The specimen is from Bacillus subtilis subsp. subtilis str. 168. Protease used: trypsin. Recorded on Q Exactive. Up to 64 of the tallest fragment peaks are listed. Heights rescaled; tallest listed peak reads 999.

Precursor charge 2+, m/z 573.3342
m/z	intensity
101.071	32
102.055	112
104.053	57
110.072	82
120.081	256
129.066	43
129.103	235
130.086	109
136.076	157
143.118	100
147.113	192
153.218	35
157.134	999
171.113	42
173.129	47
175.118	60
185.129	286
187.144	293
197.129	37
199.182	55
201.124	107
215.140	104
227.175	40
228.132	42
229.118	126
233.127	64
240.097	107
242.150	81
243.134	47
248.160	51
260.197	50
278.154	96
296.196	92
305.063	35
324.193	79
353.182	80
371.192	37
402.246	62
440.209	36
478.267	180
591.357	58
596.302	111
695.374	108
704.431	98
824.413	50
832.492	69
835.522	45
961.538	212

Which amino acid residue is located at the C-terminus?
K, lysine.

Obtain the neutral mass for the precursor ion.
The expression (m/z − 1.00728) × 2 evaluates to 1144.654 Da.

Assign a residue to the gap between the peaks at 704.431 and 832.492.
The separation is 128.061, consistent with glutamine (Q) at residue mass 128.059.

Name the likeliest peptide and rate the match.
AIEQLLSIMK (firm)

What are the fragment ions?
y1 147.113, y2 278.154, y4 478.267, y5 591.357, y6 704.431, y7 832.492, y8 961.538, b2 185.129, y1-H2O 129.103, y1-NH3 130.086, a2 157.134, internal LS-CO 173.129, internal LL-CO 199.182, internal LS 201.124, internal IE-CO 215.140, internal LL 227.175, internal QL 242.150, internal IE 243.134, internal IEQ-H2O 353.182, internal IEQ 371.192, immonium Q 101.071, immonium E 102.055, immonium M 104.053